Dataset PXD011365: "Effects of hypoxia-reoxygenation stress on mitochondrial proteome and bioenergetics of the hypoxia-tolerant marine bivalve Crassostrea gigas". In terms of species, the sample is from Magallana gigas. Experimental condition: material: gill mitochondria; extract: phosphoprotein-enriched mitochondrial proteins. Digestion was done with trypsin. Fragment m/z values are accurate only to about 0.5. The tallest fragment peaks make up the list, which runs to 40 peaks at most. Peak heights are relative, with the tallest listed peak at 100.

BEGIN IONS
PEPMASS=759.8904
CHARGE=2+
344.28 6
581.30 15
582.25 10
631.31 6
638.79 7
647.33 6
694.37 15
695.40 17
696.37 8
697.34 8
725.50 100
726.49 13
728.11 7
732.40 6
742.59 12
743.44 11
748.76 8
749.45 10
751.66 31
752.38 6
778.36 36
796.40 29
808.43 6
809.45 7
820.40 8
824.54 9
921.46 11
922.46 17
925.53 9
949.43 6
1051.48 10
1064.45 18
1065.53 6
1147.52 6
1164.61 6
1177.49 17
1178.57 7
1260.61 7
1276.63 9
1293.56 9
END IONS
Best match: ILELENLIDDGM(ox)K 0.90
Modifications: oxidation on M12 | Molecular formula: C65H111N15O24S | Monoisotopic mass: 1517.7647 Da | Precursor error: +1.0 ppm | Share of listed intensity explained: 13% | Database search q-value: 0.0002 | Precursor neutral mass: 1517.766 Da
Ions assigned:
mz,ion
581.30,y5
694.37,y6
695.40,b6-NH3
696.37,b6-NH3 isotope
808.43,b7-NH3
921.46,y8